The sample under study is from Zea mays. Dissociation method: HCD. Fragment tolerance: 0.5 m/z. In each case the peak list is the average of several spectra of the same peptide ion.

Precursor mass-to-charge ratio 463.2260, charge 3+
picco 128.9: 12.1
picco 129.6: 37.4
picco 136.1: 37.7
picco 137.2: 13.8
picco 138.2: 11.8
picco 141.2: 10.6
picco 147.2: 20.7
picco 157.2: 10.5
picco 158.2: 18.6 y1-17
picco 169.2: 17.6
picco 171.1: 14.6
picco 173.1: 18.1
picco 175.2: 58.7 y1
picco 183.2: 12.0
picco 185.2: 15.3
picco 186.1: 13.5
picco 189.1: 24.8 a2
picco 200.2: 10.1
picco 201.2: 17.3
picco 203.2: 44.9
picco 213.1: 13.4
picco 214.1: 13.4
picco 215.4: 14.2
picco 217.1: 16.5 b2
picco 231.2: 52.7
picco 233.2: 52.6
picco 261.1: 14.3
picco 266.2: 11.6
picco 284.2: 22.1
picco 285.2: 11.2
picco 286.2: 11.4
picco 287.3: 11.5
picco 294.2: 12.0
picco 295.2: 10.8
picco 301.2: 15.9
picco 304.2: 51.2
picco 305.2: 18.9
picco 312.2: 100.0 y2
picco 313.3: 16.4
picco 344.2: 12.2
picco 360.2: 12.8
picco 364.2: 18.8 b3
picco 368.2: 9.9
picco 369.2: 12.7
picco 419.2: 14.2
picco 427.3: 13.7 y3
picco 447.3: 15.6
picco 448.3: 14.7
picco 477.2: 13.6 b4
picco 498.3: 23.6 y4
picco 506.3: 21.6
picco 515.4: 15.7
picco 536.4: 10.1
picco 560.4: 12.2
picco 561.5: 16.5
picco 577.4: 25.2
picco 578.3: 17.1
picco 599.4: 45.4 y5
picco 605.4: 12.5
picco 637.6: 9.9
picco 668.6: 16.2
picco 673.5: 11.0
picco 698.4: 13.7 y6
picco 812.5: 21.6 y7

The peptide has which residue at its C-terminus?
R, that is, arginine.

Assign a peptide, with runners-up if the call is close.
SEM[Oxidation]LVNVTADHR
Assignment confidence: high, 99%